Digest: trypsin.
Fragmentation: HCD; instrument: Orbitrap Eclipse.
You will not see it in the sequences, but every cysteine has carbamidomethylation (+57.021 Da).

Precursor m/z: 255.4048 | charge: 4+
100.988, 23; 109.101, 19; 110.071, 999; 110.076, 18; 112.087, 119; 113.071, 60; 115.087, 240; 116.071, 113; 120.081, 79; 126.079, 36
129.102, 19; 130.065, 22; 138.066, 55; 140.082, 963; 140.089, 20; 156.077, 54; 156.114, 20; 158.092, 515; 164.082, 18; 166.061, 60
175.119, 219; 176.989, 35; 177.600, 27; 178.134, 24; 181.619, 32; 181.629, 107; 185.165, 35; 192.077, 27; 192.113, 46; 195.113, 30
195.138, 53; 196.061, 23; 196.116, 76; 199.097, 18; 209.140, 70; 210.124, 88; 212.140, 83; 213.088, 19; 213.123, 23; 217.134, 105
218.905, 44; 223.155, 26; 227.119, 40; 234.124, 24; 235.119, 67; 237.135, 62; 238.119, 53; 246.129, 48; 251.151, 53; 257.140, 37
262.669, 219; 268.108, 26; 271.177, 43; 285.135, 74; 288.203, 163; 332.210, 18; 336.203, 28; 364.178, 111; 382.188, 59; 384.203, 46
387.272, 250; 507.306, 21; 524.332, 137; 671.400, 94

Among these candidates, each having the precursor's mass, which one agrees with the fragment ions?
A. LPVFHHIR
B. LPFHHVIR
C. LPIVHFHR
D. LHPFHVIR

D

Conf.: confident
Explained peaks:
- imm H, 110.071
- y1-NH3+, 158.092
- y3+, 387.272
- y1+, 175.119
- y4++, 262.669
- y2+, 288.203
- y4+, 524.332
- imm R-NH3, 112.087
- y5+, 671.400
- imm F, 120.081
- int. FH, 285.135
- int. HV-CO, 209.140
- int. HP, 235.119
- int. HV, 237.135
- int. HPF, 382.188
- b2+, 251.151
- int. FHV, 384.203
- y2-NH3+, 271.177
- int. FH-CO, 257.140
- b2++, 126.079
- y5++, 336.203
- a2+, 223.155
- y4-NH3+, 507.306